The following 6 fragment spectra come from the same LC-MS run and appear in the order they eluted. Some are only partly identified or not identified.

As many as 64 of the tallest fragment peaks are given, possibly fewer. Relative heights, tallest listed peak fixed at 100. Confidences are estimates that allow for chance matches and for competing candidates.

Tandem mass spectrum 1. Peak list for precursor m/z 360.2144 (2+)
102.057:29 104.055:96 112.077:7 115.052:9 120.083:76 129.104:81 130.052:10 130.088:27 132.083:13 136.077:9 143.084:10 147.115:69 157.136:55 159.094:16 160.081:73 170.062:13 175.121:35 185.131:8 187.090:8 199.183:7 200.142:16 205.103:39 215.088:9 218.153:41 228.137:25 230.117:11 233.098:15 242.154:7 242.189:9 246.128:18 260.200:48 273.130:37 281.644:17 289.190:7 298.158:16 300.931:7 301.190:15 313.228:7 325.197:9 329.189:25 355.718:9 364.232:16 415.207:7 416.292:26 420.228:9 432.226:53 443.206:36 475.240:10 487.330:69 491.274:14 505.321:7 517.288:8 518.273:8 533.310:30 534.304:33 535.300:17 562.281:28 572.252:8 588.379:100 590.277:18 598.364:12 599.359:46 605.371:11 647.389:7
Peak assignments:
y1	147.115
y2	260.200
y4	416.292
y5	487.330
y6	588.379
b2	233.098
y1-18	129.104
y1-17	130.088
y2-18	242.189
b2-18	215.088
a2	205.103
int. AGV	228.137
int. TAG	230.117
int. TAGV	329.189
imm M	104.055
Peptide: MTAGVIK
Certainty: probable
Other possibilities: none
PTMs: none
Monoisotopic mass: 718.4047 Da
Error: +13.2 ppm
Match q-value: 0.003

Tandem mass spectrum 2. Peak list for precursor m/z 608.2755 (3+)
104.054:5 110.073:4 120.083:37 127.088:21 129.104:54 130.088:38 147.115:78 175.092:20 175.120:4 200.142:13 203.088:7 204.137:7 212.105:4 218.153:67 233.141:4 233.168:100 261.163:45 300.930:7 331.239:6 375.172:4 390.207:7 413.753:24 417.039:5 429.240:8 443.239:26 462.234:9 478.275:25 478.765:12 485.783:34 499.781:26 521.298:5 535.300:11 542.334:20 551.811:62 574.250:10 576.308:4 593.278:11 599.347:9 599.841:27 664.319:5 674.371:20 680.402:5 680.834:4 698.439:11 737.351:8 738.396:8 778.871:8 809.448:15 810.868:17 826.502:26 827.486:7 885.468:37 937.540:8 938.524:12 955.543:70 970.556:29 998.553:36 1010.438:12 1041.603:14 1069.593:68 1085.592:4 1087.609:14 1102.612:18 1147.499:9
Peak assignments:
y1	175.120
y4	462.234
y5	593.278
y6	664.319
y10	1010.438
y11	1147.499
y11^2	574.250
y14^2	737.351
y15^2	810.868
b2	203.088
y15-64^2	778.871
a2	175.092
imm M	104.054
imm H	110.073
Peptide: AMM(ox)NIVHGSDSAMSAER
Certainty: probable
Other possibilities: none
PTMs: oxidation on M3
Monoisotopic mass: 1821.7808 Da
Error: +13.1 ppm
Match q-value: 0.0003
Further peaks fit a co-eluting peptide: LFEQRPNIAK, 2+, precursor 608.35. Ions: y1 147.115, y2 218.153, b2 261.163, y3 331.239, b3 390.207, y5 542.334, b5 674.371, y6 698.439, y7 826.502, b7 885.468, y8 955.543, b8 998.553, b9 1069.593, y9 1102.612

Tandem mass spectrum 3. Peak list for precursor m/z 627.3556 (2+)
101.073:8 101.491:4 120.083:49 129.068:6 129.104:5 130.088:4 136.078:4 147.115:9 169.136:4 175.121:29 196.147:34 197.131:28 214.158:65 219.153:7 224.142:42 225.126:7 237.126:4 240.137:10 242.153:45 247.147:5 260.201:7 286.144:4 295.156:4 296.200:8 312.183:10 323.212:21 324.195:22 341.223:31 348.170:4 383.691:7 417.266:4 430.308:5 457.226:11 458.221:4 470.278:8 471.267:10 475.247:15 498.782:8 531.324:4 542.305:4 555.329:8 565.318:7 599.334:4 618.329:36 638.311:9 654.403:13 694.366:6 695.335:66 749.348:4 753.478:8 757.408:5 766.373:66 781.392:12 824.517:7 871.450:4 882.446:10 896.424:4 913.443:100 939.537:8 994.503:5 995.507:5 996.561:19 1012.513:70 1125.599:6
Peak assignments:
y1	147.115
y2	260.201
y4	430.308
y6	654.403
y7	753.478
y8	824.517
y9	939.537
y9^2	470.278
y10	996.561
y10^2	498.782
y11^2	555.329
b11	994.503
y1-18	129.104
y1-17	130.088
b3-18	240.137
b11 isotope	995.507
Peptide: GSLGDAVSHGILK
Certainty: probable
Other possibilities: none
PTMs: none
Monoisotopic mass: 1252.6776 Da
Error: +15.2 ppm
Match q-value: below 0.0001
Further peaks fit a co-eluting peptide: QLVFAGYYHR, 2+, precursor 627.33. Ions: y1 175.121, b2 242.153, y2 312.183, b3 341.223, y3 475.247, y4 638.311, y5 695.335, y6 766.373, y7 913.443, y8 1012.513, y9 1125.599

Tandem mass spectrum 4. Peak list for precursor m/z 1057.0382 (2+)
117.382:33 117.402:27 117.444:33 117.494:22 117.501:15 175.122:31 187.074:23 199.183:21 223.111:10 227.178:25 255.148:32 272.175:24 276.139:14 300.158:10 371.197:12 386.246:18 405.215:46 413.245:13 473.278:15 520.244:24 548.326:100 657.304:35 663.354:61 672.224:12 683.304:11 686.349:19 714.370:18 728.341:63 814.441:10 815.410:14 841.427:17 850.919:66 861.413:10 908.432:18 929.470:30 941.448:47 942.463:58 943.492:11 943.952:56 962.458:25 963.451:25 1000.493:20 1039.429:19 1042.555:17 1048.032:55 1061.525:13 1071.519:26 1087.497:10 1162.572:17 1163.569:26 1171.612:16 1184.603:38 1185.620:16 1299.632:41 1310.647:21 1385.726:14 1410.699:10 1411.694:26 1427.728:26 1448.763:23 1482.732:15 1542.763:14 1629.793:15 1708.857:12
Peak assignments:
y1	175.122
y3	405.215
y4	520.244
y5	657.304
y6	728.341
y7	841.427
y9	1071.519
y10	1184.603
y11	1299.632
y12	1427.728
y12^2	714.370
y13	1542.763
y14	1629.793
y15^2	850.919
y16^2	908.432
y17^2	943.952
y18^2	1000.493
b2	227.178
b4	413.245
b7	686.349
b8	814.441
b9	929.470
b10	1042.555
b13	1385.726
b16	1708.857
y12-17	1410.699
a2	199.183
precursor-18^2	1048.032
int. AD	187.074
int. LAD	300.158
int. LADA	371.197
Peptide: ILADASDKDLETIAHDTER
Certainty: secure
Other possibilities: none
PTMs: none
Monoisotopic mass: 2112.0335 Da
Error: +13.4 ppm
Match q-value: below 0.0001

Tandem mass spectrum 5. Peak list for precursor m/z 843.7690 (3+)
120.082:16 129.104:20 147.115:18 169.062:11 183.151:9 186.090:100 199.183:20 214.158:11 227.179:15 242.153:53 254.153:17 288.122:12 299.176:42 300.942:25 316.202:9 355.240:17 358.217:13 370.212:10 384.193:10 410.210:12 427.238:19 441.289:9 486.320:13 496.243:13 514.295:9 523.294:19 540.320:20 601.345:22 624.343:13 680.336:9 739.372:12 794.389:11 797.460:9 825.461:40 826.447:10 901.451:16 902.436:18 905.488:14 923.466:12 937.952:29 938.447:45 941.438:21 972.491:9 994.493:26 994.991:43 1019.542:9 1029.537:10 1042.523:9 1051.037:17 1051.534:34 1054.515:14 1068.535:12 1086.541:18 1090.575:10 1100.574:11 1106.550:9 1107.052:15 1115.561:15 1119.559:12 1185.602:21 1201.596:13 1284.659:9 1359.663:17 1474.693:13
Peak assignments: none
Peptide: unidentified

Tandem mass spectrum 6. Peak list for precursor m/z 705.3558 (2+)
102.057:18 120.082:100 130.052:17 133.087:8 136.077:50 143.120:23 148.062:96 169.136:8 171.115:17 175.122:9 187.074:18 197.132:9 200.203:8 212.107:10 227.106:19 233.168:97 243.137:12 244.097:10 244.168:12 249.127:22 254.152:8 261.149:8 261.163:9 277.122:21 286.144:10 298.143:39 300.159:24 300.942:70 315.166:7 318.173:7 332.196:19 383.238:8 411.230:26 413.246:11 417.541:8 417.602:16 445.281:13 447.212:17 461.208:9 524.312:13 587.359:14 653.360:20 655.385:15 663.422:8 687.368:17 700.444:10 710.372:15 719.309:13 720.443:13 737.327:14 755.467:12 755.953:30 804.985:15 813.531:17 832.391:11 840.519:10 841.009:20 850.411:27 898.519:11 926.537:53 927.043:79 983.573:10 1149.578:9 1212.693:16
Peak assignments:
y1	148.062
y2	261.149
y3	318.173
y4	447.212
b2	277.122
b6	737.327
b7	850.411
y1-18	130.052
y2-18	243.137
y3-18	300.159
b6-18	719.309
b7-18	832.391
a1	102.057
a2	249.127
int. PEA	298.143
int. PEAL	411.230
int. LIEG	413.246
int. YPEA	461.208
int. PEALI	524.312
int. PEALIE	653.360
imm F	120.082
imm Y	136.077
Peptide: EFYPEALIEGLE
Certainty: probable
Other possibilities: none
PTMs: none
Monoisotopic mass: 1408.6762 Da
Error: +14.8 ppm
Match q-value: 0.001

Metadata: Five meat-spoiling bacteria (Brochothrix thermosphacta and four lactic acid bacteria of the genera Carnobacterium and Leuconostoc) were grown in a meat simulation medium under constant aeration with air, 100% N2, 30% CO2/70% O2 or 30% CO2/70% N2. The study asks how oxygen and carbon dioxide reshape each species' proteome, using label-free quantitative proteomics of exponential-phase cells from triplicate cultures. Cells lysed in 8 M urea by bead beating, reduced (DTT), alkylated (chloroacetamide), trypsin digested, desalted; nanoLC C18 50 min gradient on Q Exactive HF-X, DDA, HCD, positive mode, label-free quantification. Conditions of this sample: material: bacterial cells; medium: meat simulation medium; time: exponential growth phase. The proteins had been digested by trypsin. MS instrument: Q Exactive HF-X | fragmentation: HCD.